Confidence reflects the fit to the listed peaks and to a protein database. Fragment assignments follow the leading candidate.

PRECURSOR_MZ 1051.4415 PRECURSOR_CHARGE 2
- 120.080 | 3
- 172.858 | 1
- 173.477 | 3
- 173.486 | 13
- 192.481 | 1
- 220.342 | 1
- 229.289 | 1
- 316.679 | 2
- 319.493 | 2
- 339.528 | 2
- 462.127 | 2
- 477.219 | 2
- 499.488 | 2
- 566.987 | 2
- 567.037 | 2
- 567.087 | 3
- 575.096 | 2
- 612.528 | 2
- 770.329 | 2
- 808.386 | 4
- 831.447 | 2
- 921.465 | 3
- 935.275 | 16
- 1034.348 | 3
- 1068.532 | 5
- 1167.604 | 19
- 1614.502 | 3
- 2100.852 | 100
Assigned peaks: 935.275 = y8 | 1034.348 = y9 +V | 808.386 = b7 | 921.465 = b8 +I | 1068.532 = b9 +F | 1167.604 = b10 +V | 120.080 = immonium F
Peptide: ALLEEHDIFVPEDDDDDD
Estimated probability: 0.60
Neutral mass: 2100.868 Da

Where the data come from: Sample source (organism): Homo sapiens. Sample conditions: run type: fraction series; strain: SK-N-MC expressing HLA-A*02:01; material: cells; health: Ewing sarcoma; treatment: untreated; extract: HLA class I peptides (bb7.2 immunoprecipitation); fraction: 5. No protease digestion was performed before the peptides were measured. The peptides were measured on Orbitrap Fusion.